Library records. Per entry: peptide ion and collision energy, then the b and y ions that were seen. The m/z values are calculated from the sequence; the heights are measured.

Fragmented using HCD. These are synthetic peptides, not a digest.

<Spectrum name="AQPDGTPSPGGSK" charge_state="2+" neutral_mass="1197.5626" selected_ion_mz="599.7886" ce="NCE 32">
<m_z>147.113 200.103 234.145 291.166 297.156 315.166 348.188 445.241 500.241 532.273 570.252 629.325 730.373 787.394 902.421 999.474</m_z>
<RelativeIntensity>12 449 9 9 2 7 9 242 965 29 13 704 42 273 168 1000</RelativeIntensity>
<label>"y1+" "b2+" "y2+" "y3+" "b3+" "y7++" "y4+" "y5+" "y11++" "y6+" "b6+" "y7+" "y8+" "y9+" "y10+" "y11+"</label>
</Spectrum>

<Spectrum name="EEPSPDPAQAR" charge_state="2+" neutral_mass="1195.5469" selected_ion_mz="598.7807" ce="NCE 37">
<m_z>175.119 246.156 259.092 271.656 329.169 356.145 374.215 377.696 421.212 445.252 469.738 542.305 657.331 754.384 841.416 938.469</m_z>
<RelativeIntensity>35 18 49 92 9 2 18 164 39 21 23 1000 77 292 93 122</RelativeIntensity>
<label>"y1+" "y2+" "b2+" "y5++" "y6++" "b3+" "y3+" "y7++" "y8++" "y4+" "y9++" "y5+" "y6+" "y7+" "y8+" "y9+"</label>
</Spectrum>

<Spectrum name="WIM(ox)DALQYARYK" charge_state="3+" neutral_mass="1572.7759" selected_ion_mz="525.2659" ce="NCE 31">
<m_z>147.113 269.161 300.171 310.176 350.692 414.722 466.277 471.264 506.782 537.314 562.233 564.296 633.270 637.814 694.356 700.378 746.354 828.436 874.413 941.520 1012.557 1127.584</m_z>
<RelativeIntensity>120 18 128 77 136 92 114 108 188 412 82 205 220 1000 644 888 76 464 14 128 49 78</RelativeIntensity>
<label>"y1+" "y4++" "b2+" "y2+" "y5++" "y6++" "y3+" "y7++" "y8++" "y4+" "b4+" "y9++" "b5+" "y10++" "y11++" "y5+" "b6+" "y6+" "b7+" "y7+" "y8+" "y9+"</label>
</Spectrum>

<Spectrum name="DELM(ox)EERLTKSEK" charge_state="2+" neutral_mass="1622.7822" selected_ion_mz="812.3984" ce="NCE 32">
<m_z>147.113 245.077 276.155 358.161 363.187 491.282 633.822 674.824 690.364 739.346 754.885 861.515 990.558 1119.600 1133.514 1261.609 1266.636</m_z>
<RelativeIntensity>511 824 277 261 1000 253 198 253 617 400 675 213 185 287 201 344 122</RelativeIntensity>
<label>"y1+" "b2+" "y2+" "b3+" "y3+" "y4+" "y10++" "b11++" "y11++" "b12++" "y12++" "y7+" "y8+" "y9+" "b9+" "b10+" "y10+"</label>
</Spectrum>

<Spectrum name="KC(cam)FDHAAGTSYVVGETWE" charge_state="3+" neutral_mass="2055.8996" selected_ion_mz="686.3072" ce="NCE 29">
<m_z>148.060 334.140 380.166 435.187 494.719 538.235 619.767 669.301 688.287 718.835 720.320 747.346 811.867 862.391 955.431 1337.594</m_z>
<RelativeIntensity>929 429 78 122 83 228 527 1000 78 426 78 243 321 263 110 106</RelativeIntensity>
<label>"y1+" "y2+" "b6++" "y3+" "b9++" "b10++" "b11++" "b12++" "b5+" "b13++" "y6+" "b14++" "b15++" "b16++" "b17++" "b12+"</label>
</Spectrum>

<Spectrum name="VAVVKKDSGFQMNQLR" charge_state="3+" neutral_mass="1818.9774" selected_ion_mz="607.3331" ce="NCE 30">
<m_z>171.113 175.119 270.181 288.203 530.305 662.327 726.375 766.898 775.909 825.443 860.962 1195.552</m_z>
<RelativeIntensity>1000 944 389 191 436 361 786 130 626 722 404 141</RelativeIntensity>
<label>"b2+" "y1+" "b3+" "y2+" "y4+" "y11++" "y12++" "b14++" "y13++" "y14++" "y15++" "y10+"</label>
</Spectrum>

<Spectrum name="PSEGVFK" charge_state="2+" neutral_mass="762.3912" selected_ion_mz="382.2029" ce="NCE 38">
<m_z>147.113 185.092 294.181 314.135 371.156 393.250 450.271 470.225 579.314 666.346</m_z>
<RelativeIntensity>921 258 1000 88 299 49 190 36 66 223</RelativeIntensity>
<label>"y1+" "b2+" "y2+" "b3+" "b4+" "y3+" "y4+" "b5+" "y5+" "y6+"</label>
</Spectrum>

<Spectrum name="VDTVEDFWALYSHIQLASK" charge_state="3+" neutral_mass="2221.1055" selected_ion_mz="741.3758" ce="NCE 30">
<m_z>147.113 215.103 234.145 305.182 316.150 398.737 418.266 442.253 523.785 546.325 580.327 615.846 659.409 708.885 782.420 796.468 839.933 883.500 904.454 953.989 1004.512 1046.563 1062.026 1159.647 1230.684 1416.763</m_z>
<RelativeIntensity>162 1000 442 433 529 67 231 40 129 295 145 242 221 313 357 282 512 751 981 335 284 985 204 569 639 176</RelativeIntensity>
<label>"y1+" "b2+" "y2+" "y3+" "b3+" "y7++" "y4+" "y8++" "y9++" "y5+" "y10++" "y11++" "y6+" "y12++" "y13++" "y7+" "y14++" "y8+" "y15++" "y16++" "y17++" "y9+" "y18++" "y10+" "y11+" "y12+"</label>
</Spectrum>

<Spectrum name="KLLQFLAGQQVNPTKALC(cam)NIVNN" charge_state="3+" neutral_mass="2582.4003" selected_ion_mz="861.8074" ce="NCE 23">
<m_z>133.061 247.104 346.172 500.303 564.332 613.866 622.327 670.888 814.519 869.504 926.046 1063.083 1119.625 1127.657 1169.159 1226.726 1243.646</m_z>
<RelativeIntensity>514 1000 435 99 445 356 123 273 164 234 369 457 767 194 864 150 170</RelativeIntensity>
<label>"y1+" "y2+" "y3+" "b9++" "b10++" "b11++" "y11++" "b12++" "b7+" "b16++" "b17++" "b19++" "b20++" "b10+" "b21++" "b11+" "y11+"</label>
</Spectrum>

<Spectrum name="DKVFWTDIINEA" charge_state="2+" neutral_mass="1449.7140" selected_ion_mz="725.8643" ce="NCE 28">
<m_z>219.098 244.129 333.140 343.198 446.225 446.714 490.266 503.256 559.309 559.798 616.819 674.336 676.345 681.340 775.383 777.393 892.420 961.463 1005.504 1118.588 1232.631 1361.674</m_z>
<RelativeIntensity>227 202 698 297 200 53 500 73 39 53 102 30 481 320 64 222 450 100 1000 875 401 16</RelativeIntensity>
<label>"y2+" "b2+" "y3+" "b3+" "y4+" "b7++" "b4+" "b8++" "y5+" "b9++" "b10++" "y6+" "b5+" "b11++" "y7+" "b6+" "b7+" "y8+" "b8+" "b9+" "b10+" "b11+"</label>
</Spectrum>

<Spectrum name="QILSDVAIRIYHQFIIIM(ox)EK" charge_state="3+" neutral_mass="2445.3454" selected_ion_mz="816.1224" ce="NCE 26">
<m_z>147.113 242.150 276.155 355.234 423.191 536.275 557.293 587.818 649.359 656.361 705.399 762.443 769.428 803.942 842.962 860.484 896.003 909.511 945.537 1003.051 1037.570 1046.567 1103.109 1159.651</m_z>
<RelativeIntensity>85 452 32 142 59 72 71 106 88 27 74 103 181 78 85 86 221 143 211 145 135 559 1000 33</RelativeIntensity>
<label>"y1+" "b2+" "y2+" "b3+" "y3+" "y4+" "b5+" "y9++" "y5+" "b6+" "b12++" "y6+" "b13++" "y12++" "b14++" "y13++" "y14++" "y7+" "y15++" "y16++" "y8+" "y17++" "y18++" "y19++"</label>
</Spectrum>